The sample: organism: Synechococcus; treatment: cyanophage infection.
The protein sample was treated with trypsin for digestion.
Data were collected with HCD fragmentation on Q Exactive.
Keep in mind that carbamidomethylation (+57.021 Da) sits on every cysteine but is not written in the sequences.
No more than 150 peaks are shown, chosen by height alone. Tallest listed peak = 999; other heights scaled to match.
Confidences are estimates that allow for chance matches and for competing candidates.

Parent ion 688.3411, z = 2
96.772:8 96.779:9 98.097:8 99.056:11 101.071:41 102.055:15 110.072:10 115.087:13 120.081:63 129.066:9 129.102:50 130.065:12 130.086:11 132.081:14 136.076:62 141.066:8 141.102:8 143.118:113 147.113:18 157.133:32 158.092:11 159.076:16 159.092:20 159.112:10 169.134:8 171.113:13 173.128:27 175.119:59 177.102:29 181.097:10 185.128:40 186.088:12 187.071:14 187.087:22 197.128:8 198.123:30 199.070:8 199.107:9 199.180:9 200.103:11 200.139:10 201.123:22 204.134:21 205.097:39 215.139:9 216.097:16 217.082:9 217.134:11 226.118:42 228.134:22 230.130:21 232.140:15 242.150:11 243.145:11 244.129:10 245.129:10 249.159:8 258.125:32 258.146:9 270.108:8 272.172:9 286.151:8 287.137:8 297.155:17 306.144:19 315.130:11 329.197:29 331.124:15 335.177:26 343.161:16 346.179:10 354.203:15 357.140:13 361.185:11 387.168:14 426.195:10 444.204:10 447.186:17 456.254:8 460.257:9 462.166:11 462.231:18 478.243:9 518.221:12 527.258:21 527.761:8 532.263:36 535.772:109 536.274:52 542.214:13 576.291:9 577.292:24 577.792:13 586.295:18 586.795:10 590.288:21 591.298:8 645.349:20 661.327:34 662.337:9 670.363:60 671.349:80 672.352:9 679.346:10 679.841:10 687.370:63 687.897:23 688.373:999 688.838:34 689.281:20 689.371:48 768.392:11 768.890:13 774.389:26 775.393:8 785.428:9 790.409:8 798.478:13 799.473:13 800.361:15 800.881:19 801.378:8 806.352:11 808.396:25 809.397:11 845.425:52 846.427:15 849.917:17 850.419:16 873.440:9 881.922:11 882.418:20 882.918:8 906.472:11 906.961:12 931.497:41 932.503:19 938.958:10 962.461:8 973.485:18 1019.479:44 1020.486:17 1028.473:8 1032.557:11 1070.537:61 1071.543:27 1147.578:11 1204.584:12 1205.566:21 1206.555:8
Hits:
1. GFTPQAEIWNGR (99%)
Calculated mass: 1374.6680 Da
Mass error: -0.3 ppm
Matched intensity: 22%
Cleavages seen: 10 of 11
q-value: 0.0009
Neutral mass: 1374.668 Da
Annotation: 101.071 is Imm-Q, 102.055 is Imm-E, 120.081 is Imm-F, 158.092 is y1-NH3, 159.092 is Imm-W, 175.119 is y1, 177.102 is a2, 187.087 is b2-H2O, 205.097 is b2, 232.140 is y2, 297.155 is internal PQA, 306.144 is b3, 346.179 is y3, 426.195 is internal PQAE, 478.243 is y8-H2O++, 527.258 is y9-NH3++, 527.761 is y9-NH3++ isotope, 532.263 is y4, 535.772 is y9++, 536.274 is y9++ isotope, 577.292 is y10-H2O++, 577.792 is y10-H2O++ isotope, 586.295 is y10++, 586.795 is y10++ isotope, 645.349 is y5, 774.389 is y6, 775.393 is y6 isotope, 845.425 is y7, 846.427 is y7 isotope, 973.485 is y8, 1070.537 is y9, 1071.543 is y9 isotope